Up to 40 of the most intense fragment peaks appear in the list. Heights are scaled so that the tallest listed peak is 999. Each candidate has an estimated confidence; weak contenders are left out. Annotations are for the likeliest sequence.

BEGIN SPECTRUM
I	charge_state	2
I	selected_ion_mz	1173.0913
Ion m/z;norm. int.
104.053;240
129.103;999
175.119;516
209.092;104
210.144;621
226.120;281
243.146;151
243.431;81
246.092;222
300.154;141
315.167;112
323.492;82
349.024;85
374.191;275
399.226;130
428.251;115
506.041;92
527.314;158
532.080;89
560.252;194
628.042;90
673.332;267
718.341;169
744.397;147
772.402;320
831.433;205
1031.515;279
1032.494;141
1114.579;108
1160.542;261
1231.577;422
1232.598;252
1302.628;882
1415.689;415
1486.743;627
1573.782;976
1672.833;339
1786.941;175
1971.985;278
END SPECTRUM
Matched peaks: y16 at 1573.782, y13 at 1302.628, y15 at 1486.743, y1 at 175.119, y12 at 1231.577, y14 at 1415.689, y17 at 1672.833, b7 at 772.402, y10 at 1031.515, y20 at 1971.985, b3 at 374.191, b6 at 673.332, y11 at 1160.542, Imm-M at 104.053, b2 at 246.092, y8 at 831.433, b5 at 560.252, y7 at 718.341, int NK at 243.146, int GEL at 300.154, int GELV at 399.226, int KGEL at 428.251, int KGE at 315.167, b11 at 1114.579
Peptide: MNKGELVSAIAAEAELSNAAAER, 0.99
Mods: none; Chemical formula: C97H165N29O36S; Precursor mass error: -0.5 ppm; Matched intensity: 69%; Bond coverage: 14 of 22; From protein: DNA-binding protein HU family (hupB3, Q0K1U9); Protein's organism: Cupriavidus necator; Measured neutral mass: 2344.168 Da; Residues whose order the peaks leave open: M1-N2, G4-E5, A14-E15, S17-E22

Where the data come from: Organism: Cupriavidus necator H16. Experimental condition: strain: Re2058/pCB113 (derived from H16); material: promoter pull-down eluate from crude protein extract; medium: mineral salts medium with canola oil and urea; treatment: promoter DNA pull-down. The peptides result from digestion with trypsin. What were the spectra measured on? Q Exactive HF. These are deconvoluted peaks, so an ion of higher charge, the precursor included, can appear at its 1+ m/z.